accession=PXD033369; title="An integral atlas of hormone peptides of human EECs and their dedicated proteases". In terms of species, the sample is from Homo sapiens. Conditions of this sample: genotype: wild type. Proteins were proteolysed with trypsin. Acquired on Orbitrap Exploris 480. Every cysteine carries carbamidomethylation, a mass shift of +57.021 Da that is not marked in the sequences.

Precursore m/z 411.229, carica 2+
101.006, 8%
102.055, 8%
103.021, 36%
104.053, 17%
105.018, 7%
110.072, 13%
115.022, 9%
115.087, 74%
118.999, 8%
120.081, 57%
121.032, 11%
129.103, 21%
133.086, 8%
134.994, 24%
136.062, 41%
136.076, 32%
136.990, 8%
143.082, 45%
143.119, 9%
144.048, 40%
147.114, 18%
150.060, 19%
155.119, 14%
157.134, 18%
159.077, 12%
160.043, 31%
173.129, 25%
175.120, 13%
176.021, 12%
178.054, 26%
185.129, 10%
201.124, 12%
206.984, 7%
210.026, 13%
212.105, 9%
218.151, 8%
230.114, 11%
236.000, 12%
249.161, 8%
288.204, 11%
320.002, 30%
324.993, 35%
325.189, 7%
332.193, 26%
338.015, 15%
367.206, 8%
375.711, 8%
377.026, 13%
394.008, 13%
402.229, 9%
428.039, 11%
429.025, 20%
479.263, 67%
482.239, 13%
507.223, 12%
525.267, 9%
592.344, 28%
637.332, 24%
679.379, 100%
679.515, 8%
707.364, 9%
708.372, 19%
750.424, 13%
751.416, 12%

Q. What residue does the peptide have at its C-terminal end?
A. K, lysine.

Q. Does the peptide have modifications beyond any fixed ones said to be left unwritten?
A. No modifications to list.

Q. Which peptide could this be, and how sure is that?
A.
- AASIFGGAK (confidence 0.99)

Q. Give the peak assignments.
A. 115.087 [a2], 120.081 [imm. F], 129.103 [y1-H2O], 143.082 [b2], 147.114 [y1], 201.124 [y2-NH3], 212.105 [b3-H2O], 218.151 [y2], 230.114 [b3], 325.189 [b4-H2O], 332.193 [y4], 375.711 [y8^2], 402.229 [precursor-H2O^2], 479.263 [y5], 592.344 [y6], 679.379 [y7]

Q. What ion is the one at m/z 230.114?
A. The peak at m/z 230.114 is assigned to b3, which represents the first 3 residues (AAS), charge 1+.

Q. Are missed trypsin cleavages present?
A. No missed sites.